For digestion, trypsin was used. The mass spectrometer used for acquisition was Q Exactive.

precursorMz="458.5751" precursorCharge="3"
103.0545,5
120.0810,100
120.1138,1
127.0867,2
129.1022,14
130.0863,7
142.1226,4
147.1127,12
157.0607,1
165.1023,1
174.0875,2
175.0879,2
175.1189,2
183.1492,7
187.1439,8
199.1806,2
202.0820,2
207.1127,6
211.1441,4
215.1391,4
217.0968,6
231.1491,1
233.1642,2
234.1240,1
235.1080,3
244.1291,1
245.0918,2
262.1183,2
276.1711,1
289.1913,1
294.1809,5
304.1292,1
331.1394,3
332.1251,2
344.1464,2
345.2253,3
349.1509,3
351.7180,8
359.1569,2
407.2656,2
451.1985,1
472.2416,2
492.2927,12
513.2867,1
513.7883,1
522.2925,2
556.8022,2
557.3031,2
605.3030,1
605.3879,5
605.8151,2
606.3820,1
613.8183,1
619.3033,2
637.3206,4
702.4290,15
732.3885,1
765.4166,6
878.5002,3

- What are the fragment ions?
  147.1127,y1
294.1809,y2
407.2656,y3
522.2925,y4
637.3206,y5
765.4166,y6
878.5002,y7
513.2867,y8²⁺
556.8022,y9²⁺
613.8183,y10²⁺
262.1183,b2
349.1509,b3
129.1022,y1-H2O
130.0863,y1-NH3
276.1711,y2-H2O
619.3033,y5-H2O
245.0918,b2-NH3
331.1394,b3-H2O
332.1251,b3-NH3
605.3030,b10-H2O²⁺
234.1240,a2
174.0875,int(NS-CO)
202.0820,int(NS)
207.1127,int(SF-CO)
217.0968,int(SF-H2O)
235.1080,int(SF)
244.1291,int(KD)
344.1464,int(DDL)
359.1569,int(KDD)
472.2416,int(IKDD)
120.0810,Imm-F
513.7883,y8²⁺ isotope
557.3031,y9²⁺ isotope

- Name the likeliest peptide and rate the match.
  FNSFIKDDLFK
P(correct): 99%

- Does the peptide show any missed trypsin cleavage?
  n = 1; after K6.

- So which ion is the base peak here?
  m/z 120.0810 is assigned as Imm-F, that is, the immonium ion of phenylalanine.

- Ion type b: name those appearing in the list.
  b2 and b3.